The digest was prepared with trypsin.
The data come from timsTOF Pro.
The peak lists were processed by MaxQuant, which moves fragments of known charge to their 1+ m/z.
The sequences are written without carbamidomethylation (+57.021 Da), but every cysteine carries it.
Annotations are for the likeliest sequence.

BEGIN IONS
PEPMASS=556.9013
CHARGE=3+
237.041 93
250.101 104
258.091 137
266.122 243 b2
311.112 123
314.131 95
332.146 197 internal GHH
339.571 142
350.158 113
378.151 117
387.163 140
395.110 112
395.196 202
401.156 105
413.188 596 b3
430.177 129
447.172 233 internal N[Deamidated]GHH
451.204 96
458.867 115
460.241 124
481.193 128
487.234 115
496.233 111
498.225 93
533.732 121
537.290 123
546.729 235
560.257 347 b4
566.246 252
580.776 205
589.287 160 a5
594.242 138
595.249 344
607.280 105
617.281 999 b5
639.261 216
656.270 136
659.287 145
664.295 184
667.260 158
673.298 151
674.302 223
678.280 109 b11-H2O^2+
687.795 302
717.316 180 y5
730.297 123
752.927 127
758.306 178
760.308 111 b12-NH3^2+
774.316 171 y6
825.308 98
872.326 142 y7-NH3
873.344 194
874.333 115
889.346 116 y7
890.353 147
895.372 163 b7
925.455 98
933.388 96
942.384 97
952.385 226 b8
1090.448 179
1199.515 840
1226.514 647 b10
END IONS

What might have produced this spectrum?
HQFFGYN[Deamidated]GHHFYN (very high)

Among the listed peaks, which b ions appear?
b2, b3, b4, b5, b7, b8 and b10.

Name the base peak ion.
What appears at m/z 617.281 is b5, namely the first 5 residues (HQFFG), charge 1+.

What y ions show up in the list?
y5, y6 and y7.

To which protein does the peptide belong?
Sperm-associated microtubule inner protein 4 (Spmip4, Q9D5Y0), residues 576 to 588.